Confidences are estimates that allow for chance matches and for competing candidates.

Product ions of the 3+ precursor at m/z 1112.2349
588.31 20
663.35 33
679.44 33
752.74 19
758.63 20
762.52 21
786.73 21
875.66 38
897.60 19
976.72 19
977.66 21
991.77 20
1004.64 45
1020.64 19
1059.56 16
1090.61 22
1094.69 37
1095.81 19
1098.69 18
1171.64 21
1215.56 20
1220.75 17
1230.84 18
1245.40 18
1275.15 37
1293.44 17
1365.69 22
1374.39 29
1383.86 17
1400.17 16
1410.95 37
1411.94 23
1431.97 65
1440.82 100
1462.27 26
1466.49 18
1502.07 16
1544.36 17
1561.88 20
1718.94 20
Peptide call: EVLIPSFPVEPVDTTGAGDTFN(deam)AAFAVALAEGK
Reliability: tentative, 50%
Neutral mass: 3333.683 Da
Fragment matches:
| m/z | ion |
|---|---|
| 588.31 | y6 |
| 758.63 | y8 |
| 762.52 | b14^2 |
| 786.73 | b7 |
| 976.72 | y10 |
| 1004.64 | b20-H2O^2 |
| 1215.56 | b24^2 |
| 1275.15 | y26^2 |
| 1374.39 | b27^2 |
| 1410.95 | y14 |
| 1411.94 | y14 isotope |
| 1431.97 | y29-H2O^2 |
| 1440.82 | y29^2 |
| 1466.49 | b29^2 |
| 1502.07 | b30^2 |

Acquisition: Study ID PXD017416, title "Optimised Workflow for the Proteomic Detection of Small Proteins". The sample under study is from Bacillus subtilis subsp. subtilis str. 168. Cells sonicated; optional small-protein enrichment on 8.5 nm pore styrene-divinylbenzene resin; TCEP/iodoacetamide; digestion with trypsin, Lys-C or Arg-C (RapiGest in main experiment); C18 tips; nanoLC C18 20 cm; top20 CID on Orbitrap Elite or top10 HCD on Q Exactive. The sample: strain: 168 trp+; material: cells; extract: trypsin digest; method: LTQ Orbitrap Elite, CID. Peptides were produced with trypsin as the protease. The technique used to fragment the peptides was CID. Fragment masses are of low resolution, good to about 0.5 m/z.